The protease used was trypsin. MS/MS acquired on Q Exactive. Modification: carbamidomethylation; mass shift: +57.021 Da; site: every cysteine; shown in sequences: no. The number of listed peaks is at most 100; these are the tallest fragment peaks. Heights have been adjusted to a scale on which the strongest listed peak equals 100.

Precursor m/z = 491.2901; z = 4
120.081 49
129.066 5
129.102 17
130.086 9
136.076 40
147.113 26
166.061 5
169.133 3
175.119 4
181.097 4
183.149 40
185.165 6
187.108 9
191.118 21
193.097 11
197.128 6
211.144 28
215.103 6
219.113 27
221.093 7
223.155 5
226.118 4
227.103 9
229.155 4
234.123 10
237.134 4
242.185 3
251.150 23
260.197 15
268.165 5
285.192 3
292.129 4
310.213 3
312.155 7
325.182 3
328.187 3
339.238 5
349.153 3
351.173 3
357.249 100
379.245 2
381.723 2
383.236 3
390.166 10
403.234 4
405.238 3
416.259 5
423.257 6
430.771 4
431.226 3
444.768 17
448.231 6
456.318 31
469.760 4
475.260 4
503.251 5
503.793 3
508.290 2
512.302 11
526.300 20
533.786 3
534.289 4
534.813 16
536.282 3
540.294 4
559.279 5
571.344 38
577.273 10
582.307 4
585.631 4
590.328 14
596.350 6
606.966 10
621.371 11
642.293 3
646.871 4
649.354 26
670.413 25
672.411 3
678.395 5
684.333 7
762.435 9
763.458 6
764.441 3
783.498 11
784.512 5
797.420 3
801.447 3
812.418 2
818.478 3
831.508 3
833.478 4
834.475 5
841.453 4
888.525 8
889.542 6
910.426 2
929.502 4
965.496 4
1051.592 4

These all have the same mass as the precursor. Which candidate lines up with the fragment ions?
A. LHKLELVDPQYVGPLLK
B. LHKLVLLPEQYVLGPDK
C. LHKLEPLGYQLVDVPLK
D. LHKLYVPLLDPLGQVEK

C. Matched b and y ions by option: 6 for A, 4 for B, 18 for C and 5 for D.

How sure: 99%
Assignments:
y1: 147.113
y2: 260.197
y3: 357.249
y4: 456.318
y5: 571.344
y6: 670.413
y7: 783.498
b2: 251.150
b3: 379.245
b5: 621.371
b7: 831.508
b7++: 416.259
b8: 888.525
b8++: 444.768
b9: 1051.592
b9++: 526.300
b10++: 590.328
b11++: 646.871
y1-H2O: 129.102
y1-NH3: 130.086
y2-H2O: 242.185
y3-H2O: 339.238
a2: 223.155
internal VP-CO: 169.133
internal PL-CO: 183.149
internal VD-CO: 187.108
internal GY-CO: 193.097
internal VP: 197.128
internal PL: 211.144
internal VD: 215.103
internal GY: 221.093
internal EP: 227.103
internal PLG: 268.165
internal YQ: 292.129
internal VPL: 310.213
internal DVP: 312.155
internal LVD: 328.187
internal GYQ: 349.153
internal PLGY: 431.226
internal HKLE: 508.290
internal PLGYQ: 559.279
immonium Y: 136.076
y7 isotope: 784.512
b8 isotope: 889.542